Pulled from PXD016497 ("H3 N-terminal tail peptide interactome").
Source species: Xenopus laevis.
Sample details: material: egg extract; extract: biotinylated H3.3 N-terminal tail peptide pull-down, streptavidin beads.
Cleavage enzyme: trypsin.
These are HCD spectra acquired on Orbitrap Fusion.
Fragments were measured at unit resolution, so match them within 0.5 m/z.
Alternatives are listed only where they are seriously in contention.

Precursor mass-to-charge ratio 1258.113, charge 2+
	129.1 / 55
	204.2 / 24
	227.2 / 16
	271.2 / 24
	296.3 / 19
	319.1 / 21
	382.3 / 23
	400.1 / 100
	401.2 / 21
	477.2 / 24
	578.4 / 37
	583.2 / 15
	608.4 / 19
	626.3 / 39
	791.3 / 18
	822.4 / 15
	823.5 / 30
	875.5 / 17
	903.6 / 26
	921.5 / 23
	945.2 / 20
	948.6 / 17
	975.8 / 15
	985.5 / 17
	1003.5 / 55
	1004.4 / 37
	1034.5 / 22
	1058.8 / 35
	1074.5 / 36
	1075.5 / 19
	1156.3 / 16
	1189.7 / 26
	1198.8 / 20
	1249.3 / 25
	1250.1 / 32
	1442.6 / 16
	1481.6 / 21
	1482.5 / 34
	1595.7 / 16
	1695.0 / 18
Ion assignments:
129.1 y1-H2O
204.2 y2
271.2 b3
319.1 y3
382.3 b4-H2O
400.1 b4
401.2 b4 iso1
477.2 y5
578.4 y6
608.4 b6-H2O
626.3 b6
791.3 y8
822.4 b8
903.6 b9-H2O
921.5 b9
945.2 y18++
985.5 y10-H2O
1003.5 y10
1004.4 y10 iso1
1034.5 b10
1058.8 y20++
1074.5 y11
1075.5 y11 iso1
1189.7 y12
1249.3 prec-H2O++
1250.1 prec-NH3++
1481.6 y14
Proposed sequence: AAKEPEPVVLYEDAPDNVTSADGK
P(correct): 0.99
Formula: C109H171N27O41 | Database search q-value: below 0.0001